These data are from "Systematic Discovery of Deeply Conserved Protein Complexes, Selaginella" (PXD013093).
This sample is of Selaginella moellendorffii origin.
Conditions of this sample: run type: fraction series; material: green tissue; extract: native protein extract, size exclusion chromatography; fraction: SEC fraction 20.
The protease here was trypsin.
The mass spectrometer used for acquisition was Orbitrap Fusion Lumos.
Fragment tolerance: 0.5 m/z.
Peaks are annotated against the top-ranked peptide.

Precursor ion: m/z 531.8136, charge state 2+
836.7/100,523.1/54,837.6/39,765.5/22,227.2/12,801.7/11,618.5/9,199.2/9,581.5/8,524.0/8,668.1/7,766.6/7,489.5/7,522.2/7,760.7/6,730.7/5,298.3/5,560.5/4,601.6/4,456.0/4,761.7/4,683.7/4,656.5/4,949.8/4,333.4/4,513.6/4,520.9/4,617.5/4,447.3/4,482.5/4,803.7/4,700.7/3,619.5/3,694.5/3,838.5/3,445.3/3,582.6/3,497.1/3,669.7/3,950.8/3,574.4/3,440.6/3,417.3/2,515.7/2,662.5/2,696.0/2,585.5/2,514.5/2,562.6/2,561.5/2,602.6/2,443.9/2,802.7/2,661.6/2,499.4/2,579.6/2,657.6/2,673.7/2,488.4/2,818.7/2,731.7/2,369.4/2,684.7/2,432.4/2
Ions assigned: y3 +SVK 333.4; y4 +V 432.4; y5 +G 489.5; y6 +E 618.5; y7 +F 765.5; y8 +A 836.7; y9 +L 949.8; b2 +LL 227.2; b3 +A 298.3; b4 +F 445.3; b5 +E 574.4; b7 +GV 730.7; y6-NH3 601.6; y8-H2O 818.7; a2 199.2; prec-H2O++ 523.1; y6-NH3 isotope 602.6; y6 isotope 619.5; b7 isotope 731.7; y7 isotope 766.6; y8 isotope 837.6; y9 isotope 950.8
First choice: LLAFEGVSVK
How sure: high
Modified residues: none
Monoisotopic mass: 1061.6121 Da
Share of listed intensity explained: 67%
Neutral mass: 1061.613 Da